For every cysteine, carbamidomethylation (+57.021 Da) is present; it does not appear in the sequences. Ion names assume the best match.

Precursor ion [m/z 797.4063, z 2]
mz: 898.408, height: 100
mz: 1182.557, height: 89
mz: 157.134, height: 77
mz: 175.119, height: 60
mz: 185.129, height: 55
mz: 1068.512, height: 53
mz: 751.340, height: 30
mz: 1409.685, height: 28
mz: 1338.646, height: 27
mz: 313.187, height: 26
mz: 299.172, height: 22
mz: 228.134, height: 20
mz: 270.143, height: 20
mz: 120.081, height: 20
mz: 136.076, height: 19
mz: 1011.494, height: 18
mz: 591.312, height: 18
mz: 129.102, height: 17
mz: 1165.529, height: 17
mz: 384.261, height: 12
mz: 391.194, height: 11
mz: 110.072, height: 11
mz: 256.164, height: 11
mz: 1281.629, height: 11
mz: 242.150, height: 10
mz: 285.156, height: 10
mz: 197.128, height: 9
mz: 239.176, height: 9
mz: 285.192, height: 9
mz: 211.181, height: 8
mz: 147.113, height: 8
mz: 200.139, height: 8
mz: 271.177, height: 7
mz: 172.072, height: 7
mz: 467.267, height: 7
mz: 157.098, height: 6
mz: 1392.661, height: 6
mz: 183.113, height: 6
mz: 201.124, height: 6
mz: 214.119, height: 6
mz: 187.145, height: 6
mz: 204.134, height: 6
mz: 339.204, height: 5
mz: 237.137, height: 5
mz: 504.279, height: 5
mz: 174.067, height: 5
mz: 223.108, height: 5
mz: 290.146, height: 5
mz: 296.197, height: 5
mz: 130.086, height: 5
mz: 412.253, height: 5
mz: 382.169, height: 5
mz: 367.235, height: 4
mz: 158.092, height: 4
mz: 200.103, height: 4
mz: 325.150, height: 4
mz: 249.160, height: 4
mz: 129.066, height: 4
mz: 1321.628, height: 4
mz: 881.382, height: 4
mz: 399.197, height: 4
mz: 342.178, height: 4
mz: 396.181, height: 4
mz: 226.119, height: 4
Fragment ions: 120.081 imm F, 129.066 internal-AG, 129.102 internal-GV-CO, 157.098 internal-GV, 157.134 a2, 158.092 y1-NH3, 172.072 internal-NG, 175.119 y1, 183.113 internal-SL-H2O, 185.129 b2, 201.124 internal-SL, 214.119 internal-VN, 228.134 internal-AGV, 242.150 internal-IAG, 256.164 b3, 285.156 internal-NGI, 285.192 a4, 290.146 y2, 313.187 b4, 342.178 internal-AGVN, 384.261 a5, 391.194 y3, 412.253 b5, 504.279 y4, 591.312 y5, 751.340 y6, 881.382 y7-NH3, 898.408 y7, 1011.494 y8, 1068.512 y9, 1165.529 y10-NH3, 1182.557 y10, 1281.629 y11, 1321.628 y12-NH3, 1338.646 y12, 1392.661 y13-NH3, 1409.685 y13
Candidate sequences:
- AIAGVNGIFCSLTDR [very strong]
Modifications: only the fixed ones; Elemental formula: C68H112N20O22S; Calculated monoisotopic mass: 1592.7981 Da; Precursor error: -0.0 ppm; Explained intensity: 80%; Cleavages seen: 13 of 14; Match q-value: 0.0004

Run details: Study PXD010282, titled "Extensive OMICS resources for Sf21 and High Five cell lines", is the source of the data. Organisms in this study: Spodoptera frugiperda and Trichoplusia ni. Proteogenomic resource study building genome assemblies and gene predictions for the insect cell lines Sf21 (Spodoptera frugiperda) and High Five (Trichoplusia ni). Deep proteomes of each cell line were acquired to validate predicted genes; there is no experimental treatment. Cleavage enzyme: trypsin. Peaks come from MaxQuant's processed lists, in which most multiply charged fragments are given as 1+.